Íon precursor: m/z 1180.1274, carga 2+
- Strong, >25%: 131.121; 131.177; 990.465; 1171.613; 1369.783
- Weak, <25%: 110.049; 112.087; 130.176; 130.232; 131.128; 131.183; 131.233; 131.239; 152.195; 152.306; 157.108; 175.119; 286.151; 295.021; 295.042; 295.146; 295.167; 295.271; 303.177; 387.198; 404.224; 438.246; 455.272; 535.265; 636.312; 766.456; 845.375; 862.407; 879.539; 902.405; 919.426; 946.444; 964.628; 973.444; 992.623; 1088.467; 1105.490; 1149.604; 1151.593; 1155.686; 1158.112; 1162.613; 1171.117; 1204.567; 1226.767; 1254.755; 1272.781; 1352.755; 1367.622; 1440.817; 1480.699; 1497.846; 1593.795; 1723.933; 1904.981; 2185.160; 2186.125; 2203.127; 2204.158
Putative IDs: {"RIGQPTLLLYVDAGPETMTQR": "confident, 99%"}
PTMs: none; Chemical formula: C103H171N29O32S; Calculated mass: 2358.2366 Da; Mass error: +1.6 ppm; Explained intensity: 69%; Protein's organism: Homo sapiens; Precursor neutral mass: 2358.240 Da
Peak labels: 175.12 (y1), 303.18 (y2), 404.22 (y3), 535.27 (y4), 636.31 (y5), 862.41 (y7), 919.43 (y8), 990.47 (y9), 1105.49 (y10), 1204.57 (y11), 1367.62 (y12), 1480.70 (y13), 1593.80 (y14), 1904.98 (y17), 2203.13 (y20), 455.27 (b4), 766.46 (b7), 879.54 (b8), 992.62 (b9), 1155.69 (b10), 1254.76 (b11), 1369.78 (b12), 1440.82 (b13), 1497.85 (b14), 1723.93 (b16), 157.11 (y1-18), 286.15 (y2-17), 387.20 (y3-17), 845.38 (y7-17), 902.41 (y8-17), 973.44 (y9-17), 1088.47 (y10-17), 2186.13 (y20-17), 438.25 (b4-17), 1352.76 (b12-17), 964.63 (a9), 1226.77 (a11), 1171.12 (precursor-18^2), 1171.61 (precursor-17^2), 112.09 (imm(R-17))

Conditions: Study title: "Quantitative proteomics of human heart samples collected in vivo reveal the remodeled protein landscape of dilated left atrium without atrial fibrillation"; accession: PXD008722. Taxonomy: Homo sapiens. Experimental condition: material: right atrium biopsy; clinical group: mitral valve regurgitation; fraction: 5. Enzymatic digestion was performed using trypsin. MS instrument: Q Exactive | fragmentation: HCD.